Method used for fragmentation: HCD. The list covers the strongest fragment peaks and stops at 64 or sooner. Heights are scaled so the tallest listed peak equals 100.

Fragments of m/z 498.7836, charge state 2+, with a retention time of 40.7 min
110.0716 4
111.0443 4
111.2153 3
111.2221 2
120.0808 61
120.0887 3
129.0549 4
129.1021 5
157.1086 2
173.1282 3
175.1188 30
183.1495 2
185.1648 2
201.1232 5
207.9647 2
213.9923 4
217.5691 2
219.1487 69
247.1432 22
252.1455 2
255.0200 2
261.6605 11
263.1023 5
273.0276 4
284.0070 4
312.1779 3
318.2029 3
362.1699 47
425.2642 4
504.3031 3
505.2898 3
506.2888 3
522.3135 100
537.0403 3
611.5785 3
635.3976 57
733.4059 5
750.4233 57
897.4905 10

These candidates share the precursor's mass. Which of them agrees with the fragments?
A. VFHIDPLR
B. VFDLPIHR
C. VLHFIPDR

Best fit: B
b and y ions matched in the spectrum: 4 for A, 11 for B and 2 for C.

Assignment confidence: very strong, 99%
Fragment ions: {"110.07": "imm H", "120.08": "imm F", "157.11": "y1-H2O+", "175.12": "y1+", "219.15": "a2+", "247.14": "b2+", "261.66": "y4++", "263.10": "FD internal", "312.18": "y2+", "318.20": "y5++", "362.17": "b3+", "425.26": "y3+", "504.30": "y4-H2O+", "505.29": "y4-NH3+", "522.31": "y4+", "635.40": "y5+", "750.42": "y6+", "897.49": "y7+"}